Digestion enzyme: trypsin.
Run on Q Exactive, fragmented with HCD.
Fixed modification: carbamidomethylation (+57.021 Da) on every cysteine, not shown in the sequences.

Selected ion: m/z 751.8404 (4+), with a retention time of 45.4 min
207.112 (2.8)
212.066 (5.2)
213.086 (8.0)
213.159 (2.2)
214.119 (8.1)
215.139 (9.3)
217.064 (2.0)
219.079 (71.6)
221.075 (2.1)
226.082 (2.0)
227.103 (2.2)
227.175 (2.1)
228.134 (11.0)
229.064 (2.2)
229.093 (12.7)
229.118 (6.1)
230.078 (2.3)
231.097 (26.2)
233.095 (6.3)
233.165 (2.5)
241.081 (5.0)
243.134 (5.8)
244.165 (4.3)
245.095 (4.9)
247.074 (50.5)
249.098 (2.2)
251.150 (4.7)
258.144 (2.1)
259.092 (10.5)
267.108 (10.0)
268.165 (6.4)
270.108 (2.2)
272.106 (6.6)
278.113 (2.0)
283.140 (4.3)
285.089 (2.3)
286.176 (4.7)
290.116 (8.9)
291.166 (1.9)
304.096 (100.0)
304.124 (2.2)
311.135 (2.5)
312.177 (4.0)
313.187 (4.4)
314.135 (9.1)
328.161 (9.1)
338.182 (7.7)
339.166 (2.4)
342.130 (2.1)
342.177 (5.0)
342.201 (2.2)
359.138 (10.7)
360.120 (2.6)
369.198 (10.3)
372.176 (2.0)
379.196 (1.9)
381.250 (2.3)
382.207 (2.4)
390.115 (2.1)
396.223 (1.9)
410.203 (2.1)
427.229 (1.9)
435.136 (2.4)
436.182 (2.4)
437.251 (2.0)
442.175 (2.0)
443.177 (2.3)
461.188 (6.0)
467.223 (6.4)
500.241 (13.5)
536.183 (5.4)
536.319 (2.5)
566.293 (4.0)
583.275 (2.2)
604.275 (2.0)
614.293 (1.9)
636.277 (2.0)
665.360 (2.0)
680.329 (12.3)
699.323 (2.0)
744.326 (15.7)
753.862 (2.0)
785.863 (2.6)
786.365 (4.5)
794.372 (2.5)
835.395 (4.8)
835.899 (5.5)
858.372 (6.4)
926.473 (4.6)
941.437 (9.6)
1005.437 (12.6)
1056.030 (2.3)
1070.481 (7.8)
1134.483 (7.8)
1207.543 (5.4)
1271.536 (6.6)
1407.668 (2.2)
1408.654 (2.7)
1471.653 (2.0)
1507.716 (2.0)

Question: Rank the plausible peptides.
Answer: {"DMGMTTEELNNVVVSLHEFNPM[Oxidation]MGHR": "95%", "DMGMTTEELNNVVVSLHEFNPMM[Oxidation]GHR": "5%"}
The site of the modification is ambiguous.

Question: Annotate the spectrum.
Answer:
mz,ion
213.09,int TE-H2O
214.12,int NV
215.14,int EL-CO
219.08,a2
228.13,int LN
229.06,b2-H2O
229.09,int NN
231.10,int TE
233.10,int MT
241.08,int EE-H2O
243.13,int EL
245.10,int PM[Oxidation]
247.07,b2
249.10,int HE-H2O
251.15,int LH
259.09,int EE
267.11,int HE
268.17,int VVS-H2O
272.11,int GMT-H2O
286.18,int VVS
290.12,int GMT
304.10,b3
312.18,y2
313.19,int NVV
328.16,int NNV
338.18,int SLH
342.18,int LNN
359.14,int NPM[Oxidation]
369.20,y3
372.18,int EEL
427.23,int NNVV
435.14,b4
437.25,int VSLH
461.19,int TTEE
467.22,int SLHE
500.24,y4
536.18,b5
583.28,y5-CH4SO
604.28,y10-CH4SO++
636.28,y10++
680.33,y6-CH4SO
744.33,y6
753.86,y13-CH4SO++
785.86,y13++
786.37,y13++ 13C
794.37,y7-CH4SO
835.40,y14++
835.90,y14++ 13C
858.37,y7
941.44,y8-CH4SO
1005.44,y8
1070.48,y9-CH4SO
1134.48,y9
1207.54,y10-CH4SO
1271.54,y10
1471.65,y12

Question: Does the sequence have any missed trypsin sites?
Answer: None were missed.

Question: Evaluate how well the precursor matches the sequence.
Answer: Since the calculated m/z is 751.8410, the error works out to -0.7 ppm.

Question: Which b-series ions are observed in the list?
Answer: b2, b3, b4 and b5.

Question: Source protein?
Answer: Pyruvate, phosphate dikinase (C4N25_08615, A0A329TLV4, Faecalibacterium prausnitzii), residues 652 to 677 (other genes whose proteins hold it: 1).